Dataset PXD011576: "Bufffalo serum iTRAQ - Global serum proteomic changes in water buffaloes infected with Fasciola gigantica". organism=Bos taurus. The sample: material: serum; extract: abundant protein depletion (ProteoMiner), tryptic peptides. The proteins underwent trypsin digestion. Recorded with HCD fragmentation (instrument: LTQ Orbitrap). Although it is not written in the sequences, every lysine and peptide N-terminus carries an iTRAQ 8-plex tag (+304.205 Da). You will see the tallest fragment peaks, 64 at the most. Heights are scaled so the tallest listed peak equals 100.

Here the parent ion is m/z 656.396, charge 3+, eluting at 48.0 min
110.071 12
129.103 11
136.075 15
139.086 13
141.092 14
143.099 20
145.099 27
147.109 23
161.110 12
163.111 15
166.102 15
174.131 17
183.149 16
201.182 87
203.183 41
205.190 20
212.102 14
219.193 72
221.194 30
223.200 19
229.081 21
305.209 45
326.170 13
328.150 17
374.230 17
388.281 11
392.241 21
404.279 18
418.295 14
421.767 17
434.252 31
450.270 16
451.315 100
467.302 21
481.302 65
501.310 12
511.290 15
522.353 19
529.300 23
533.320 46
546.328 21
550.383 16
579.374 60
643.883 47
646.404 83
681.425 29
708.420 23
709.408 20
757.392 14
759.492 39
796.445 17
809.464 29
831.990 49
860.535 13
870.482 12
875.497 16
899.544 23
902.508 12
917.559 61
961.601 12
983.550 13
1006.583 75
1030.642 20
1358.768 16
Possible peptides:
- SHKPLDMVK | very high
PTMs: only the fixed ones
Chemical formula: C67[13C]21H151N22[15N]3O22S
Calculated monoisotopic mass: 1966.1802 Da
Explained intensity: 30%
Bond coverage: 7 of 8
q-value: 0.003
Observed mass: 1966.166 Da
Order not shown by the fragments: P4-L5
Fragment annotation: [(451.32, "y1"), (550.38, "y2"), (681.43, "y3"), (796.45, "y4"), (1006.58, "y6"), (392.24, "b1"), (529.30, "b2"), (961.60, "b3"), (481.30, "b3^2"), (643.88, "b6^2"), (709.41, "b7^2"), (511.29, "b2-H2O"), (501.31, "a2"), (326.17, "PLD internal"), (110.07, "imm(H)"), (305.21, "intact tag")]